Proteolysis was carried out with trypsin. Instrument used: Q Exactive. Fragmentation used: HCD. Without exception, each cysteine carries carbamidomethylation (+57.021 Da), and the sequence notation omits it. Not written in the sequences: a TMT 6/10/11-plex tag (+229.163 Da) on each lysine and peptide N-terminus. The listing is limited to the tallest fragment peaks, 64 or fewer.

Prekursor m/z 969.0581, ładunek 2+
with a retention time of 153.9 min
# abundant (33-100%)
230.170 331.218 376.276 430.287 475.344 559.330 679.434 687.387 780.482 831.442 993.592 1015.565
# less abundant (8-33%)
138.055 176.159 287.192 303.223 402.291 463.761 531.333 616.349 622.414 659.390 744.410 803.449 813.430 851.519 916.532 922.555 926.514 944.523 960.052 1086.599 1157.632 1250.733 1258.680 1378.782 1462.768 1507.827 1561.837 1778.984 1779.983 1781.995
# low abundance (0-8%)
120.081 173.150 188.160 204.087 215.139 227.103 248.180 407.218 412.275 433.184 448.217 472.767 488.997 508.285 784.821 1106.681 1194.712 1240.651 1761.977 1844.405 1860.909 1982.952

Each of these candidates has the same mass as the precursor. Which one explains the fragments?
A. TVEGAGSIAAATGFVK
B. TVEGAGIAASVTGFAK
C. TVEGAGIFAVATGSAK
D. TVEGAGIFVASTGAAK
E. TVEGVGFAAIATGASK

Candidate A: TVEGAGSIAAATGFVK. Counting the matched b and y ions gives 26 for A, 13 for B, 11 for C, 11 for D and 8 for E.

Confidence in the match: 99%
Peaks accounted for: 230.170 tag ion | 376.276 y1 | 559.330 b3 | 831.442 b7 | 475.344 y2 | 331.218 b1 | 780.482 y5 | 993.592 y8 | 1015.565 b9 | 687.387 b5 | 679.434 y4 | 430.287 b2 | 851.519 y6 | 1086.599 b10 | 616.349 b4 | 922.555 y7 | 944.523 b8 | 744.410 b6 | 1250.733 y11 | 813.430 b7-H2O | 659.390 a5 | 303.223 a1 | 622.414 y3 | 960.052 precursor-H2O 2+ | 531.333 a3 | 1157.632 b11 | 803.449 a7 | 402.291 a2 | 926.514 b8-H2O | 1462.768 b14 | 1561.837 b15 | 1378.782 y13 | 1507.827 y14 | 1258.680 b12 | 916.532 a8 | 412.275 b2-H2O | 1106.681 y9 | 120.081 imm. F